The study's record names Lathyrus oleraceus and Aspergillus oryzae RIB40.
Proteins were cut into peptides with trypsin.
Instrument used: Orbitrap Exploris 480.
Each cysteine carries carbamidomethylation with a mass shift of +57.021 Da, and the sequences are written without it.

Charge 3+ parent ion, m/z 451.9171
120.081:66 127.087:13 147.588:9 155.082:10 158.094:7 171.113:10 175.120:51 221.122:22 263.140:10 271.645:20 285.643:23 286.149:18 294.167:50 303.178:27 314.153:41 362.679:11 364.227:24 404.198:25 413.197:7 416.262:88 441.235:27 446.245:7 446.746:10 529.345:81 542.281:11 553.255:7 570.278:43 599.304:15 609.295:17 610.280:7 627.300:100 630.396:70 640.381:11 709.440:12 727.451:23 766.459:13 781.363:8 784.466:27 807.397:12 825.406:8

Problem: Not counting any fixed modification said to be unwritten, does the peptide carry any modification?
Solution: None to report.

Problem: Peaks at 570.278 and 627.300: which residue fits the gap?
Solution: Peak-to-peak difference 57.022; matches glycine (G), residue mass 57.021.

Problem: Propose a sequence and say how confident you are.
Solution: RHFEGPTLLQR
Estimated probability: 99%

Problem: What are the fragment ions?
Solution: imm(F) = 120.081, internal GP-28 = 127.087, b2(2+) = 147.588, internal GP = 155.082, y1-17 = 158.094, y1 = 175.120, b3(2+) = 221.122, b4(2+) = 285.643, y2-17 = 286.149, b2 = 294.167, y2 = 303.178, b5(2+) = 314.153, b6(2+) = 362.679, y6(2+) = 364.227, b7-18(2+) = 404.198, b7(2+) = 413.197, y3 = 416.262, b3 = 441.235, precursor-17(3+) = 446.245, y4 = 529.345, a4 = 542.281, b4-17 = 553.255, b4 = 570.278, a5 = 599.304, b5-18 = 609.295, b5-17 = 610.280, b5 = 627.300, y5 = 630.396, y6-18 = 709.440, y6 = 727.451, y7-18 = 766.459, y7 = 784.466, b7-18 = 807.397, b7 = 825.406